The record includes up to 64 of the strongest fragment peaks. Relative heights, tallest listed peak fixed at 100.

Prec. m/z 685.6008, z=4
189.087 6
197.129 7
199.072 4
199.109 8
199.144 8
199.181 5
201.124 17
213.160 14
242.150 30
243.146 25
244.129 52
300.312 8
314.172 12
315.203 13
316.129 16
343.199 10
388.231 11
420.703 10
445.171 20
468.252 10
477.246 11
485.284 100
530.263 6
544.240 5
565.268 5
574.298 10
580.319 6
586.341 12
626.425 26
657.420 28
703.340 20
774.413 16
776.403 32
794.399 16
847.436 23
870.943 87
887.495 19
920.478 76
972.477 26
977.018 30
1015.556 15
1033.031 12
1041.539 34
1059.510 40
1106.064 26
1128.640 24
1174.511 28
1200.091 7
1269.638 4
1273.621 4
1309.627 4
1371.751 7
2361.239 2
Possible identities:
#1 TAAVWEEIVGESNDKLRGQSHWVK, 0.90
Precursor error: -1.3 ppm; Bond coverage: 7 of 23; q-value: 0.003; Protein match: Nucleoporin SEH1 (Seh1l, Q8R2U0); Position in protein: 82-105; Species: Mus musculus; Neutral mass: 2738.374 Da; Residues whose order the peaks leave open: T1-A3, G10-K24
Ions assigned: y15++ (870.94), y16++ (920.48), y17++ (977.02), y18++ (1041.54), y19++ (1106.06), b3 (244.13), b4 (343.20), y18-NH3++ (1033.03), a4 (315.20), internal AAV (242.15), internal WEE (445.17), internal VWEE (544.24)

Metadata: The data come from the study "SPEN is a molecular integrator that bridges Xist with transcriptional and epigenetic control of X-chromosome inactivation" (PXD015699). The biological material was derived from Mus musculus. Sample conditions: material: nuclear extract; extract: GFP-trap immunoprecipitate. Protease used: trypsin. Fragmentation: HCD; instrument: Q Exactive HF-X.